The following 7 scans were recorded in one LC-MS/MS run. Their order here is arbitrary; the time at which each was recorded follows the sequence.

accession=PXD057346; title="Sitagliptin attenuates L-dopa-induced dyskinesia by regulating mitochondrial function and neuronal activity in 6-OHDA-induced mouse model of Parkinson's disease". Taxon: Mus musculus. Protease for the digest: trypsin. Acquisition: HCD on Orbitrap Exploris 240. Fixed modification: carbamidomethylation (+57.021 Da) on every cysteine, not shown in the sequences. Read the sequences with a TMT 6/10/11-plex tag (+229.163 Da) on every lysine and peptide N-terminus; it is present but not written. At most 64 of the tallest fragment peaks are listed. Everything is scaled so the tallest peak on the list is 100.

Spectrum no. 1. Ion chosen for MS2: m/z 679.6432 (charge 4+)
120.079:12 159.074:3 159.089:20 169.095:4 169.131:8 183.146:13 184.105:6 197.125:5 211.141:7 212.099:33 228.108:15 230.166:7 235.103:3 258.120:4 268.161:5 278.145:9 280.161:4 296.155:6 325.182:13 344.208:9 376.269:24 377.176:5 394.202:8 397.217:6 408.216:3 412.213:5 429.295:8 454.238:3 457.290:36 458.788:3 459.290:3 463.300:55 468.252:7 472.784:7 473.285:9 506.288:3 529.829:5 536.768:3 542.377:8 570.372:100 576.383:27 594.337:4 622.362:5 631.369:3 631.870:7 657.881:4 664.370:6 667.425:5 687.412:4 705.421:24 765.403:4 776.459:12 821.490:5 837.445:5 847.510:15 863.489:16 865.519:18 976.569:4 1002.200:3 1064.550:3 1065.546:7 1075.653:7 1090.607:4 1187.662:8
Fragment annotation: internal SA (159.074), W immonium (159.089), internal AP (169.095), internal PV-CO (169.131), internal LP-CO (183.146), internal PN-CO (184.105), internal PV (197.125), internal LP (211.141), internal PN (212.099), tag ion (230.166), internal WA (258.120), internal APV (268.161), internal PPT-H2O (278.145), internal PPT (296.155), internal PNL (325.182), b1 (344.208), y1 (376.269), internal PIW (397.217), internal PVPN (408.216), internal PNLS (412.213), a2 (429.295), internal WAPV (454.238), b2 (457.290), y2 (463.300), internal PIWA (468.252), internal PPTPI (506.288), a3 (542.377), b3 (570.372), y3 (576.383), y9^2 (594.337), internal PIWAPV (664.370), b4 (667.425), y4-H2O (687.412), y4 (705.421), y5 (776.459), b6-H2O (847.510), y6 (863.489), b6 (865.519), y7 (976.569), b8 (1075.653), y8 (1090.607), y9 (1187.662)
Match: NILPPTPIWAPVPNLSAELSK [almost certain]
Recorded at 117.2 min

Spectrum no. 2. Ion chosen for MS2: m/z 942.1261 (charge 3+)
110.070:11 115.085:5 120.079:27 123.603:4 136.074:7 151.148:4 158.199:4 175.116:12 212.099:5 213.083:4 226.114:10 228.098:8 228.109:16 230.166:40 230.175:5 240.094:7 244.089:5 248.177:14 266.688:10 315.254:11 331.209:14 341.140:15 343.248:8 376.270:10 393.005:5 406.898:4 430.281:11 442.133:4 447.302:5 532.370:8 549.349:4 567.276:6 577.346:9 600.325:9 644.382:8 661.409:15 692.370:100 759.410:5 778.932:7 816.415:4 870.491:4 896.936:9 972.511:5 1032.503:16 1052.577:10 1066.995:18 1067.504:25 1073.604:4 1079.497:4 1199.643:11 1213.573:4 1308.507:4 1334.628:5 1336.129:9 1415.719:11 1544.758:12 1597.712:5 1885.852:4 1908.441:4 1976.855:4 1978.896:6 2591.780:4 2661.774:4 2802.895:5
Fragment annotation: F immonium (120.079), Y immonium (136.074), y1 (175.116), internal DP (213.083), internal PQ (226.114), tag ion (230.166), internal QD (244.089), y2^2 (266.688), a1 (315.254), y3^2 (331.209), internal DPQ (341.140), b1 (343.248), b2 (430.281), y2 (532.370), a3 (549.349), b3 (577.346), y7^2 (600.325), y3-NH3 (644.382), y3 (661.409), b4 (692.370), y4-NH3 (759.410), y12^2 (896.936), b7 (1032.503), y6 (1052.577), y15^2 (1066.995), y15^2 isotope (1067.504), y7 (1199.643), y9 (1415.719), y10 (1544.758)
Match: ISFDPQDTFESEFYLDEKR [almost certain]
Recorded at 97.2 min

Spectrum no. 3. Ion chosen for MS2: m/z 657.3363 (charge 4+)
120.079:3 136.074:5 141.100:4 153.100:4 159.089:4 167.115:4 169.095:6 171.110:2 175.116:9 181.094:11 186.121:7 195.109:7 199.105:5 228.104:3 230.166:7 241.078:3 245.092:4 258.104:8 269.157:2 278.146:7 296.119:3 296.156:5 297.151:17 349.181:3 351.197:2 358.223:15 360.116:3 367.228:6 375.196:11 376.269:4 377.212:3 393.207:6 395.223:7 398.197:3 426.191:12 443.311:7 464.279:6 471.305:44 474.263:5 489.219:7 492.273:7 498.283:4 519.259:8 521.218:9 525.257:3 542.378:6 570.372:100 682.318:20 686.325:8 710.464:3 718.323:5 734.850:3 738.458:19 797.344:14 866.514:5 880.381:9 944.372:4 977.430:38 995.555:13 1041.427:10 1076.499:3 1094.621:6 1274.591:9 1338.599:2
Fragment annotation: Y immonium (136.074), internal PA-CO (141.100), W immonium (159.089), internal PP-CO (167.115), internal PA (169.095), internal PT-CO (171.110), y1 (175.116), internal PT-H2O (181.094), internal PP (195.109), internal PT (199.105), tag ion (230.166), internal PM[Oxidation] (245.092), internal QE (258.104), internal PPT-H2O (278.146), internal PPT (296.156), internal PAQ (297.151), b2 (358.223), internal PM[Oxidation]D (360.116), internal PPPT (393.207), internal PPTV (395.223), internal PAQE (426.191), a3 (443.311), b3 (471.305), y8-CH4SO^2 (489.219), internal PPPTV (492.273), y4 (519.259), y8^2 (521.218), internal PAQEV (525.257), a4 (542.378), b4 (570.372), y5 (682.318), y12-CH4SO^2 (686.325), a6 (710.464), y12^2 (718.323), b6 (738.458), y6 (797.344), b7 (866.514), y7-CH4SO (880.381), y7 (944.372), y8-CH4SO (977.430), b8 (995.555), y8 (1041.427), y9-CH4SO (1076.499), b9 (1094.621), y11-CH4SO (1274.591), y11 (1338.599)
Match: GAIVPAQEVPPPTVPM[Oxidation]DYSWAR [almost certain]
Recorded at 87.6 min

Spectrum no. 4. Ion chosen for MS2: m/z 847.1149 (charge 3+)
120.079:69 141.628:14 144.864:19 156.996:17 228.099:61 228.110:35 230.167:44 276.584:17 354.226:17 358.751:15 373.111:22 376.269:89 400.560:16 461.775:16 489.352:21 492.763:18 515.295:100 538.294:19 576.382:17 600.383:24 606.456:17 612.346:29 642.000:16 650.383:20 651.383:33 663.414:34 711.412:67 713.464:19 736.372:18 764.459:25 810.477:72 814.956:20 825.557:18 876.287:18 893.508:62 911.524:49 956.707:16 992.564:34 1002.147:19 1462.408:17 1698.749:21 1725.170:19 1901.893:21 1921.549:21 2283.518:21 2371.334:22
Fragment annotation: F immonium (120.079), tag ion (230.167), y1 (376.269), y2 (489.352), b3 (515.295), y3 (576.382), b4 (612.346), y4 (663.414), b5 (711.412), y5 (764.459), b6 (810.477), y6 (893.508), b7 (911.524), y7 (992.564)
Match: VADPVVTFCETVVETSSLK [almost certain]
Recorded at 107.9 min

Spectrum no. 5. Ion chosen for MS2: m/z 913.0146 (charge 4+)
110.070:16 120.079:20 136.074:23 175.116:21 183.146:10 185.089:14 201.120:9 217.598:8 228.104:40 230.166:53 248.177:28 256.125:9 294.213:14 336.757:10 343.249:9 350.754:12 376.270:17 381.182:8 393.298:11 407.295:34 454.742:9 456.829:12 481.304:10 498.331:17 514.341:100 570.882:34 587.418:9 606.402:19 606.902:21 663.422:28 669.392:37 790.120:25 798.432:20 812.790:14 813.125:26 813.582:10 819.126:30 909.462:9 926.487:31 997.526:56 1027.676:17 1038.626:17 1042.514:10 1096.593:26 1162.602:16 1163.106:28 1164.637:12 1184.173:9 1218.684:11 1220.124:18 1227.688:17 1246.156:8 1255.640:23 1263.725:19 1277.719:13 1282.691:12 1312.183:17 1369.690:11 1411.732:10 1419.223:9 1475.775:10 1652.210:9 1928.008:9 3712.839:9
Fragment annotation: Y immonium (136.074), y1 (175.116), internal PS (185.089), tag ion (230.166), b1^2 (294.213), b2^2 (350.754), b3^2 (407.295), y8-H2O^2 (454.742), b4^2 (456.829), y4-NH3 (481.304), y4 (498.331), b5^2 (514.341), b6^2 (570.882), b1 (587.418), b7^2 (606.402), b7^2 isotope (606.902), b8^2 (663.422), y6 (669.392), y7 (798.432), b3 (813.582), y8-NH3 (909.462), y8 (926.487), y9 (997.526), b5 (1027.676), y10 (1096.593), y22^2 (1162.602), y22^2 isotope (1163.106), b18^2 (1184.173), b19-H2O^2 (1218.684), b19^2 (1227.688), y12 (1282.691), y13 (1411.732)
Match: KILVDLANPSGRPALAYESVVAQEGNPILR [almost certain]
Recorded at 93.1 min

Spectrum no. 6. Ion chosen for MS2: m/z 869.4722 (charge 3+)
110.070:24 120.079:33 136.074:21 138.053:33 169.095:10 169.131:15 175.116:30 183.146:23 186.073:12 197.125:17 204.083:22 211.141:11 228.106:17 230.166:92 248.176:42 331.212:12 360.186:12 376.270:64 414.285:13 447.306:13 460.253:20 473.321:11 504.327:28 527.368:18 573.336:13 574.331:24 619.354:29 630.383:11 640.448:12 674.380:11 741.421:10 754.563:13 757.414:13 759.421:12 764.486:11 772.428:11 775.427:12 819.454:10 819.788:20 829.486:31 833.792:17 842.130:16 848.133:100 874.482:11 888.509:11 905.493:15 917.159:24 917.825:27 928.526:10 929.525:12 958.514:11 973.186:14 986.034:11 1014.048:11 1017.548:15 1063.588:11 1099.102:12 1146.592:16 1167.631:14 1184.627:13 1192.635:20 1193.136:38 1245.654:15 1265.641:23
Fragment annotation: y1 (175.116), tag ion (230.166), b1 (331.212), b2 (460.253), b3 (573.336), y6 (630.383), b4 (674.380), b5-H2O (757.414), y7 (759.421), b5 (775.427), parent-CH4SO^3 (848.133), b6 (888.509), b7 (1017.548), b8 (1146.592), b9 (1245.654)
Match: TELTTLEEVLSVRM[Oxidation]ELVAATR [almost certain]
Recorded at 105.8 min

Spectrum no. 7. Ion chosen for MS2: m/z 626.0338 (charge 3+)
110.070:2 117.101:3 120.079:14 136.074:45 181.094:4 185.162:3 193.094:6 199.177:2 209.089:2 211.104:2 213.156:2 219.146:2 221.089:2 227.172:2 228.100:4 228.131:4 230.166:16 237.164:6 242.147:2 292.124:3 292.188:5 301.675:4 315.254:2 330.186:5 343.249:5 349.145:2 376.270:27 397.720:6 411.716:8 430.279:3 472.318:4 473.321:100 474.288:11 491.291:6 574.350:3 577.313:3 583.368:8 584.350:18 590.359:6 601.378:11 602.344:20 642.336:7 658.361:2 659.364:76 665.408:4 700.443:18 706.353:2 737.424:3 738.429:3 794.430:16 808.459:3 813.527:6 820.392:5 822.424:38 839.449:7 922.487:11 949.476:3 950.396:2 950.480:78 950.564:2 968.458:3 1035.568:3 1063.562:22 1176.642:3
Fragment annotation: Y immonium (136.074), internal IV-CO (185.162), internal GY-CO (193.094), internal II-CO (199.177), internal IV (213.156), internal GY (221.089), internal II (227.172), internal VQ (228.131), tag ion (230.166), y2^2 (237.164), internal QI (242.147), internal YQ (292.124), a1 (315.254), b1 (343.249), internal QGY (349.145), y1 (376.270), y2 (473.321), b2 (474.288), a3 (574.350), y3-H2O (583.368), y3-NH3 (584.350), y3 (601.378), b3 (602.344), b4-NH3 (642.336), b4 (659.364), y4 (700.443), a5 (794.430), y5 (813.527), b5 (822.424), a6 (922.487), b6 (950.480), a7 (1035.568), b7 (1063.562), b8 (1176.642)
Match: LMQGYQIIVQPK [almost certain]
Probable co-eluting peptide: TVM[Oxidation]ENFVAFVDK, 3+, precursor 625.33. Ions: b2 (430.279), y2 (491.291), b3 (577.313), y3 (590.359), b4 (706.353), y4 (737.424), y5 (808.459), b5 (820.392)
Recorded at 83.9 min